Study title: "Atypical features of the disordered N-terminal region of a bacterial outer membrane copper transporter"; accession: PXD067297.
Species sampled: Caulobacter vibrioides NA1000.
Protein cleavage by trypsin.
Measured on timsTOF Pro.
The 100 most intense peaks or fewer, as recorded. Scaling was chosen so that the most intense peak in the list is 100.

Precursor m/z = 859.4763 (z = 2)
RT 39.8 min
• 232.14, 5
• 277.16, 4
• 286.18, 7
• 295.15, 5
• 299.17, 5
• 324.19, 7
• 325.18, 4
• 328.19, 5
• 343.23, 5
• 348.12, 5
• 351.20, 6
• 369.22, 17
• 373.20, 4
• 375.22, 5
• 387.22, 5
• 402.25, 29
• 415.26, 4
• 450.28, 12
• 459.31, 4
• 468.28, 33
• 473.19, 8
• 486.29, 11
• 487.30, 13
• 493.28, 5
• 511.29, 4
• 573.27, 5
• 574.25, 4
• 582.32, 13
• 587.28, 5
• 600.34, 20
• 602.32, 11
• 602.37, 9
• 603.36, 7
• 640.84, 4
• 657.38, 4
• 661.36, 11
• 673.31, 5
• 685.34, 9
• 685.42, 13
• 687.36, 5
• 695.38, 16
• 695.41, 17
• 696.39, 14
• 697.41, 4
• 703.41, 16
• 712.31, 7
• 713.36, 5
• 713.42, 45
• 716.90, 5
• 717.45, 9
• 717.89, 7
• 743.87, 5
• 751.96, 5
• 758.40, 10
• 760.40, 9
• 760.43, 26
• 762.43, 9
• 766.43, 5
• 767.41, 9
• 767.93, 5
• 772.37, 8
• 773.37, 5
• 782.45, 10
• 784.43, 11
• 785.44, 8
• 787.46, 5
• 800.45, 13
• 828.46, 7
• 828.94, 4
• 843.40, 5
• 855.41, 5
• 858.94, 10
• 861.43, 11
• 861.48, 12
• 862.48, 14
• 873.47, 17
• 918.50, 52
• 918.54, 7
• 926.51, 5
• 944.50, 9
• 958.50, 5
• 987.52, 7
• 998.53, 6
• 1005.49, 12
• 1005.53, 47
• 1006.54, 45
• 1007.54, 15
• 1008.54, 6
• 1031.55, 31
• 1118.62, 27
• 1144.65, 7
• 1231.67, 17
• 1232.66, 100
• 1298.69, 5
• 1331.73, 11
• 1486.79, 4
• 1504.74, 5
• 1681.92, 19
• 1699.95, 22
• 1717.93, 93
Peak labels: y2 = 232.14, b3 = 286.18, b4-H2O = 369.22, b4 = 387.22, y4 = 402.25, b5-H2O = 468.28, b5 = 486.29, b6-H2O = 582.32, b6 = 600.34, y6 = 602.37, a7 = 685.42, b7-H2O = 695.41, y7 = 703.41, b7 = 713.42, y15^2+ = 716.90, y16-H2O^2+ = 758.40, y8 = 760.43, y16^2+ = 767.41, b8-H2O = 782.45, b8 = 800.45, y9 = 861.48, y10 = 918.50, b10 = 958.50, y11-H2O = 987.52, b11-NH3 = 998.53, y11 = 1005.53, y11 isotope = 1006.54, y11 2nd isotope = 1007.54, y11 3rd isotope = 1008.54, y12 = 1118.62, y13 = 1232.66, b14-H2O = 1298.69, y14 = 1331.73, b16 = 1486.79, precursor = 1717.93
Candidates, best first:
1. ALTTVNLSGTGTSLGIGR (prob. 99%)
Modifications: none | Monoisotopic mass: 1716.9370 Da | Precursor mass error: +0.6 ppm | Protein match: S-layer protein (rsaA, P35828) | Taxon: Caulobacter vibrioides | Neutral mass: 1716.938 Da | Stretches of unproven order: A1-L2, S13-L14, G15-I16, G17-R18